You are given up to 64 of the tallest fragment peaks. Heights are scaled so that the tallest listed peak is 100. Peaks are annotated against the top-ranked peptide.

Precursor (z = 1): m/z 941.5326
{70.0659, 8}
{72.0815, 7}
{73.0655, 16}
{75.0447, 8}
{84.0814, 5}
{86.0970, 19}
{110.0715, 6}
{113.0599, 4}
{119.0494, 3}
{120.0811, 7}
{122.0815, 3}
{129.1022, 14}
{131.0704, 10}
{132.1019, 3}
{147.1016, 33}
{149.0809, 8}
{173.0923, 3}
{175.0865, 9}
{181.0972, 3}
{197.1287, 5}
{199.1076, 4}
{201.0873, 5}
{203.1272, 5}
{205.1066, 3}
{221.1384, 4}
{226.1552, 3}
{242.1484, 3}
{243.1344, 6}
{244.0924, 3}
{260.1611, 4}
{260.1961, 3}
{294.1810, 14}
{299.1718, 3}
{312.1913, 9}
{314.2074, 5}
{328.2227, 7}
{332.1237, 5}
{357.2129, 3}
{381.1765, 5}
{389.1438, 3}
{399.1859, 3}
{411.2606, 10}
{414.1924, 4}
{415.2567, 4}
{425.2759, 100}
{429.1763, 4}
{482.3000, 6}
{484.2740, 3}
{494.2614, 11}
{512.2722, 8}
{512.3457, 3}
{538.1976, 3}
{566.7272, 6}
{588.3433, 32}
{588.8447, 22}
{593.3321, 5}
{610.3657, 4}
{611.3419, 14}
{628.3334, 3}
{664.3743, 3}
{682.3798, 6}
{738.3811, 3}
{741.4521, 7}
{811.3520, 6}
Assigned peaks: [(132.1019, "y1"), (260.1611, "y2"), (741.4521, "y7"), (201.0873, "b2"), (399.1859, "b4"), (512.2722, "b5"), (611.3419, "b6"), (682.3798, "b7"), (242.1484, "y2-H2O"), (381.1765, "b4-H2O"), (494.2614, "b5-H2O"), (593.3321, "b6-H2O"), (664.3743, "b7-H2O"), (173.0923, "a2"), (484.2740, "a5"), (294.1810, "int PTI-H2O"), (299.1718, "int VAQ"), (312.1913, "int PTI"), (314.2074, "int TIV"), (411.2606, "int PTIV"), (482.3000, "int PTIVA"), (70.0659, "imm P"), (72.0815, "imm V"), (86.0970, "imm L/I")]
Proposed peptide: AEPTIVAQL
Certainty: 99%
Mods: none
Precursor error: +2.5 ppm
Bonds covered: 6 of 8
Neutral mass: 940.525 Da

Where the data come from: Source species: Homo sapiens. Conditions of this sample: strain: HMy2.C1R transfected with HLA-B*40:02; material: B lymphoblastoid cells; extract: HLA class I-bound peptides (W6/32 immunoaffinity, acid elution). Data were acquired on peptides that had not been treated with a protease. Fragment spectra were generated by HCD and measured on Q Exactive.